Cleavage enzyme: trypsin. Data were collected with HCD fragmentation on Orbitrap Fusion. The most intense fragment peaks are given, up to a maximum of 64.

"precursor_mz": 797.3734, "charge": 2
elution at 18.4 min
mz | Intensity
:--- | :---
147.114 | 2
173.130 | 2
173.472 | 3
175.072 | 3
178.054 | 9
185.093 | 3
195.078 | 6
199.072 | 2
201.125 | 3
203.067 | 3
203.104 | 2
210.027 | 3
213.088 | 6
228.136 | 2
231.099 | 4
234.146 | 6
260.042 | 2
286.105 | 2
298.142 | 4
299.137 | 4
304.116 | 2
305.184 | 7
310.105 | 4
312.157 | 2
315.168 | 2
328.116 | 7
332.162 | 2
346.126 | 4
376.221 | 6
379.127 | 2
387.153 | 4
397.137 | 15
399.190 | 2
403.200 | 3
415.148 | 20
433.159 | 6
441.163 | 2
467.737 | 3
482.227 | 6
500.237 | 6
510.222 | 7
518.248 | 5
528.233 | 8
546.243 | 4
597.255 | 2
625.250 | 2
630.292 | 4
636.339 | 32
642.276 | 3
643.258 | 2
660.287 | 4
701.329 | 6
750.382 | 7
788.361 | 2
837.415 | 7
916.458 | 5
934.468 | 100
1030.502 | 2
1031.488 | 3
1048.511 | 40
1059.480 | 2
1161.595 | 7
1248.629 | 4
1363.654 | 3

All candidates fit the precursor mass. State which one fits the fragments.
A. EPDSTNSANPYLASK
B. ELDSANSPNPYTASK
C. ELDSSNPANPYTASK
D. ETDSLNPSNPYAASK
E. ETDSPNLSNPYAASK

D = ETDSLNPSNPYAASK.

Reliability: 0.99
Identified fragments: 934.468 y_9; 1048.511 y_10; 636.339 y_6; 415.148 b_4-H2O; 528.233 b_5-H2O; 305.184 y_3; 750.382 y_7; 1161.595 y_11; 837.415 y_8; 328.116 b_3-H2O; 376.221 y_4; 433.159 b_4; 213.088 b_2-H2O; 234.146 y_2; 518.248 a_5; 916.458 y_9-H2O; 630.292 int(PSNPYA); 546.243 b_5; 346.126 b_3; 660.287 b_6; 299.137 int(NPS); 1248.629 y_12; 231.099 b_2; 403.200 int(PYAA); 175.072 int(DS-CO); 467.737 y_9++; 1363.654 y_13; 203.067 int(DS); 185.093 int(PS); 201.125 int(SL); 1031.488 y_10-NH3; 642.276 b_6-H2O; 332.162 int(PYA); 203.104 a_2; 286.105 int(TDS-H2O); 304.116 int(TDS); 228.136 int(LN); 173.130 int(SL-CO); 1030.502 y_10-H2O; 643.258 b_6-NH3; 315.168 int(SLN); 147.114 y_1